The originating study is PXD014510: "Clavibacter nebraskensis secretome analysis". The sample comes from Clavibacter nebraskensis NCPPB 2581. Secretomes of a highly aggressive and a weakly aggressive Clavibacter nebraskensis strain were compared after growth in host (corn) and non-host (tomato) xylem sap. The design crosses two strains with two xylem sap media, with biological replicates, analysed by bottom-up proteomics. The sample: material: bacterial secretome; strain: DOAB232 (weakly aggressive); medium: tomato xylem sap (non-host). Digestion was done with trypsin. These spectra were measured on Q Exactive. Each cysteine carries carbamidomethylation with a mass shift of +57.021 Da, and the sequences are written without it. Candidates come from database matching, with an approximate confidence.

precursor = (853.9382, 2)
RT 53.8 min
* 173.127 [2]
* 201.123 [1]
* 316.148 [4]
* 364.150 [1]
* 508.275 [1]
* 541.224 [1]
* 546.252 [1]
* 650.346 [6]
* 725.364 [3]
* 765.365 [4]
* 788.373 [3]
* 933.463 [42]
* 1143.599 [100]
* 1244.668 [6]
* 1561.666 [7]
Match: TVDFTPLPADAADFVK
P(correct): 99%
Could also be: none close
Calculated monoisotopic mass: 1705.8563 Da; Backbone bonds with an ion: 7 of 15; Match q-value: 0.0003; Source protein: Succinate dehydrogenase flavoprotein subunit (sdhA, A0AAI9EII6); Residues: 440-455; Taxon: Clavibacter nebraskensis
Fragment annotation: 508.275 y4; 650.346 y6; 765.365 y7; 933.463 y9; 1143.599 y11; 201.123 b2; 316.148 b3; 546.252 b5-H2O; 173.127 a2; 364.150 int. DFT; 541.224 int. PADAAD